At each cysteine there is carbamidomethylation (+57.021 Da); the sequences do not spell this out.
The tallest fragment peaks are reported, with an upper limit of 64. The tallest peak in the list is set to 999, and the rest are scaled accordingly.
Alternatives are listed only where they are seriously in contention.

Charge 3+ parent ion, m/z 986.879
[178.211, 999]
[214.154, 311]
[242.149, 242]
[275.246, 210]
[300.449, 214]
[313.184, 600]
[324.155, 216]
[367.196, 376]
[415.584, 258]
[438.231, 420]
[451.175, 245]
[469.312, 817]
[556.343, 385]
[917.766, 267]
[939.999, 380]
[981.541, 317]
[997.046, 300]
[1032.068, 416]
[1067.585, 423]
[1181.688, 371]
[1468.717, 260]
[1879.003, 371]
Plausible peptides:
1. QLAAAAEAVAALPETIQEAVQEVVSPPKK 0.90
Modified residues: none
Molecular formula: C131H220N34O43
Calculated mass: 2957.6074 Da
Matched intensity: 56%
Backbone bonds with an ion: 8 of 28
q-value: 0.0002
From protein: Cell wall synthesis protein CwsA (cwsA, A0QNF5)
Residues: 60-88
Species: Mycolicibacterium smegmatis
What each peak is: 214.15 (a2), 242.15 (b2), 313.18 (b3), 367.20 (b4-NH3), 438.23 (b5-NH3), 469.31 (y4), 556.34 (y5), 1032.07 (y19^2), 1067.59 (y20^2), 1181.69 (y11), 1879.00 (y17)

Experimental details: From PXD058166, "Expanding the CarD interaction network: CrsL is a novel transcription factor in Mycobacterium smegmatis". The biological material was derived from Mycolicibacterium smegmatis. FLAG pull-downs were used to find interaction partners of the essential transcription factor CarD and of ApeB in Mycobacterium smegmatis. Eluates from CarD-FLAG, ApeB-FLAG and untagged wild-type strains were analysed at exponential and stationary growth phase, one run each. Conditions of this sample: material: cells; genotype: wild type (untagged); time: stationary phase (24 h); medium: Middlebrook 7H9 with 0.2% glycerol and 0.05% Tween 80; extract: anti-FLAG immunoprecipitation eluate. Digestion of the proteins employed trypsin. Fragmentation: HCD; instrument: Orbitrap Fusion Lumos.